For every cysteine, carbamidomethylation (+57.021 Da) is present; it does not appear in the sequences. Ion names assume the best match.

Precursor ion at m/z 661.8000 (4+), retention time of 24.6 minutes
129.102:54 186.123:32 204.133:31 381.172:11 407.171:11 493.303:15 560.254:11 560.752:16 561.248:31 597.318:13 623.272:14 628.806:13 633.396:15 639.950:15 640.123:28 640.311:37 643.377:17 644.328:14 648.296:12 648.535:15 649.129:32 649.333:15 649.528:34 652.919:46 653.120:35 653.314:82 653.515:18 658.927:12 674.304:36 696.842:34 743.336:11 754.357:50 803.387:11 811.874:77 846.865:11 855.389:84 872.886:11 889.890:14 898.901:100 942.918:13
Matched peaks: 204.133 [y2 +GK]; 696.842 [y12^2]; 754.357 [y13^2 +D]; 811.874 [y14^2 +D]; 855.389 [y15^2 +S]; 898.901 [y16^2 +S]; 186.123 [b2 +GK]; 674.304 [b7]; 381.172 [b8^2 +S]; 129.102 [y1-18]; 644.328 [y11-18^2]; 846.865 [y15-17^2]; 889.890 [y16-18^2]; 743.336 [b8-18]
Shortlist:
1. GKAESSNSSSSDDSSEEEEEKLKGK - fairly confident, 90%
Mods: none
Monoisotopic mass: 2643.1631 Da
Bonds covered: 9 of 24
Source protein: Nucleolar and coiled-body phosphoprotein 1 (NOLC1, Q14978)
Protein positions: 512-536
Organism: Homo sapiens
Observed mass: 2643.171 Da
Residues whose order the peaks leave open: G1-K2, A3-N7, S14-K23, G24-K25

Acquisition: The specimen is from Homo sapiens. Digestion protease: trypsin. The method of fragmentation was HCD.